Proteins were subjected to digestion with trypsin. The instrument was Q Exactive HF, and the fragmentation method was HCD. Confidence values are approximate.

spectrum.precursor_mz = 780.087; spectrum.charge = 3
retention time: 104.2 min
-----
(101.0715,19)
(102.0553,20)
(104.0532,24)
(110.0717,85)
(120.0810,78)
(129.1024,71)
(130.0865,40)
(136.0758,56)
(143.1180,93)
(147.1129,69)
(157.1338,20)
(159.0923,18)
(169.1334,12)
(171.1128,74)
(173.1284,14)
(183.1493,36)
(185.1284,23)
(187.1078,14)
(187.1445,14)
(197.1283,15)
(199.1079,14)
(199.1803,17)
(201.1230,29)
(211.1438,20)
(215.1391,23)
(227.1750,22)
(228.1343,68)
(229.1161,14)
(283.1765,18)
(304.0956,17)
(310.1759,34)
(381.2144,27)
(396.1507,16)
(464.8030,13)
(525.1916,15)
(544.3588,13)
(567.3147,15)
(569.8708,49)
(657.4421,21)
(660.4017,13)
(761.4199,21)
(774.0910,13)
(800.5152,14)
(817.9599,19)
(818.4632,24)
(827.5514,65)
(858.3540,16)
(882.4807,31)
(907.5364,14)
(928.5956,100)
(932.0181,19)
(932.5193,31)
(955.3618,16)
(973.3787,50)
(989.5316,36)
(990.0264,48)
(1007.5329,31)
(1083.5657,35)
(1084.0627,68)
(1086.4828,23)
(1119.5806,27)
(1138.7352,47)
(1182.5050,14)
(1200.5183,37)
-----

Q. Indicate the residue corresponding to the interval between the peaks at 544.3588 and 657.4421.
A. Gap 113.0833: leucine or isoleucine (L/I), residue mass 113.0841.

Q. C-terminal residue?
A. Lysine (K)

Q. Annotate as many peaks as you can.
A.
  147.11 y1
  544.36 y5
  657.44 y6
  827.55 y8
  928.60 y9
  464.80 y9++
  1138.74 y11
  569.87 y11++
  907.54 y17++
  396.15 b3
  525.19 b4
  858.35 b7
  973.38 b8
  1086.48 b9
  1200.52 b10
  129.10 y1-H2O
  130.09 y1-NH3
  201.12 y2-NH3
  1182.51 b10-H2O
  102.06 a1
  774.09 precursor-H2O+++
  143.12 int GI-CO
  171.11 int GI
  183.15 int PL-CO
  187.14 int LT-CO
  197.13 int LT-H2O
  199.18 int II-CO
  211.14 int PL
  215.14 int LT
  227.18 int II
  228.13 int IN
  110.07 imm(H)
  120.08 imm(F)

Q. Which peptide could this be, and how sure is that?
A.
1. EEHESFVDINPLTGIILRGAK - 99%